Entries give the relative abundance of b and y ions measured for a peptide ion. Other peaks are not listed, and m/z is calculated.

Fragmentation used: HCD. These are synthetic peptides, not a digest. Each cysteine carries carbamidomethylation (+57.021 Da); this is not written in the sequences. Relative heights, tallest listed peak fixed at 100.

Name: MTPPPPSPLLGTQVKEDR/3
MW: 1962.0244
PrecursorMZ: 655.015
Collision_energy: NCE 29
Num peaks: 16
175.119 13 y1
233.095 13 b2
290.146 7 y2
419.188 3 y3
466.743 3 y8²⁺
523.285 3 y9²⁺
547.283 10 y4
628.354 10 y11²⁺
646.352 17 y5
720.396 20 y13²⁺
768.923 100 y14²⁺
774.410 7 y6
817.449 53 y15²⁺
865.975 37 y16²⁺
875.458 3 y7
932.480 7 y8

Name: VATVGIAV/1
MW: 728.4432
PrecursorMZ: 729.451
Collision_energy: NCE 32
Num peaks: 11
118.086 3 y1
171.113 45 b2
189.123 43 y2
272.160 100 b3
302.207 6 y3
359.229 7 y4
371.229 36 b4
428.250 88 b5
458.297 12 y5
541.334 29 b6
612.372 6 b7

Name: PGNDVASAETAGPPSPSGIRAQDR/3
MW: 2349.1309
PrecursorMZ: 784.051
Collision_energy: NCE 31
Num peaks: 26
155.081 14 b2
175.119 28 y1
269.124 21 b3
384.151 60 b4
418.204 1 y3
483.220 10 b5
489.242 4 y4
500.270 3 y9²⁺
543.786 1 y10²⁺
554.257 5 b6
592.313 3 y11²⁺
640.839 19 y12²⁺
669.350 23 y13²⁺
704.868 15 y14²⁺
712.326 1 b8
755.392 30 y15²⁺
819.913 22 y16²⁺
841.369 3 b9
855.432 23 y17²⁺
898.948 58 y18²⁺
934.466 100 y19²⁺
942.416 1 b10
984.001 30 y20²⁺
1041.514 12 y21²⁺
1098.536 12 y22²⁺
1127.046 25 y23²⁺

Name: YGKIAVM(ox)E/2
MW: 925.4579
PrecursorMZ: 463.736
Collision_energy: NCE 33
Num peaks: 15
148.060 58 y1
221.092 16 b2
295.096 86 y2
316.692 7 b6²⁺
349.187 30 b3
390.210 3 b7²⁺
394.164 12 y3
462.271 28 b4
465.201 7 y4
533.308 51 b5
578.285 4 y5
632.377 100 b6
706.380 11 y6
763.402 41 y7
779.412 6 b7